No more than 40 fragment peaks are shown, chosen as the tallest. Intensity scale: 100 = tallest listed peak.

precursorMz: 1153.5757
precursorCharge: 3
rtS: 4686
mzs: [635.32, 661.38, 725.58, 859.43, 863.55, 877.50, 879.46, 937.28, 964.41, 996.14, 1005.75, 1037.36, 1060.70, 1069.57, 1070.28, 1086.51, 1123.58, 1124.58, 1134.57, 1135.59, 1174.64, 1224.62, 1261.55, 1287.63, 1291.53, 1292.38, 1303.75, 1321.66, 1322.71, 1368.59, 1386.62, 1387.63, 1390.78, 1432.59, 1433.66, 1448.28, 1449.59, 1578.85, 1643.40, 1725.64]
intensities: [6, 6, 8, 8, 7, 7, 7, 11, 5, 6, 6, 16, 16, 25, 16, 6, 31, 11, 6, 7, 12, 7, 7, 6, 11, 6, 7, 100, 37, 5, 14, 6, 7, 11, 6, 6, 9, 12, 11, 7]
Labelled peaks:
m/z 725.58: y12(2+)
m/z 859.43: b7-H2O
m/z 863.55: y14(2+)
m/z 877.50: b7
m/z 879.46: y7
m/z 937.28: y15(2+)
m/z 1005.75: b17(2+)
m/z 1037.36: y17(2+)
m/z 1060.70: b18-H2O(2+)
m/z 1069.57: b18(2+)
m/z 1086.51: y18(2+)
m/z 1123.58: y9
m/z 1124.58: y9 M+1
m/z 1174.64: b10
m/z 1224.62: y10
m/z 1287.63: b11
m/z 1291.53: y22(2+)
m/z 1303.75: y11-H2O
m/z 1321.66: y11
m/z 1322.71: y11 M+1
m/z 1386.62: b12
m/z 1387.63: b12 M+1
m/z 1390.78: b24(2+)
m/z 1432.59: y12-NH3
m/z 1433.66: y12-NH3 M+1
m/z 1448.28: b25(2+)
m/z 1449.59: y12
m/z 1578.85: y13
Match: ELKDDEFPTVLVSLFFEQPTPFAEDFLER
ID confidence: 99%
Mods: none; Formula: C162H236N34O50

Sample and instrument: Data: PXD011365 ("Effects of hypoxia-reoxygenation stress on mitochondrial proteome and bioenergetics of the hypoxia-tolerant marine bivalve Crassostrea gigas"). The origin of the sample is Magallana gigas. Experimental condition: material: gill mitochondria. Proteins were proteolysed with trypsin. Precursor fragmentation: CID. Fragments were measured at unit resolution, so match them within 0.5 m/z.